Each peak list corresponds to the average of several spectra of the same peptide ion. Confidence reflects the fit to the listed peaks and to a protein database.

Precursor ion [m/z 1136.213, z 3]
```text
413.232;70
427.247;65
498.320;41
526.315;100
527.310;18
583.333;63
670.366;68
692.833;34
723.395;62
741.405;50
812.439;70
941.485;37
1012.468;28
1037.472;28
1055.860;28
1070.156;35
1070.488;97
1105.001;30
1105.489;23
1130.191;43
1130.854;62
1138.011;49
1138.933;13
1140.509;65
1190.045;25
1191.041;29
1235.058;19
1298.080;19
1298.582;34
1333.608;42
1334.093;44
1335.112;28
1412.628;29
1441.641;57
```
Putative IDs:
1. VVVDLGSAAESVAADEEAHATPLHEIESLC[+57.0215]MR [0.90]
Mods: carbamidomethylation on C30; Calculated mass: 3405.6181 Da; Intensity explained: 79%
Fragment assignments: 526.315 -> b5 | 1070.488 -> y30^3+ isotope | 812.439 -> b9 | 413.232 -> b4 | 670.366 -> b7 | 427.247 -> internal-VVDL | 1140.509 -> y20^2+ | 583.333 -> b6 | 723.395 -> b8-H2O | 741.405 -> b8 | 1334.093 -> y24^2+ isotope | 1130.191 -> precursor-H2O^3+ | 1333.608 -> y24^2+ | 498.320 -> a5 | 941.485 -> b10 | 1070.156 -> y30^3+ | 1298.582 -> y23^2+ isotope | 692.833 -> y11^2+ | 1105.001 -> y19^2+ | 1412.628 -> y26^2+ | 1037.472 -> y8 | 1190.045 -> y21^2+ | 1105.489 -> y19^2+ isotope | 1298.080 -> y23^2+ | 527.310 -> b5 isotope

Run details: Species sampled: Zea mays. Fragmented by CID.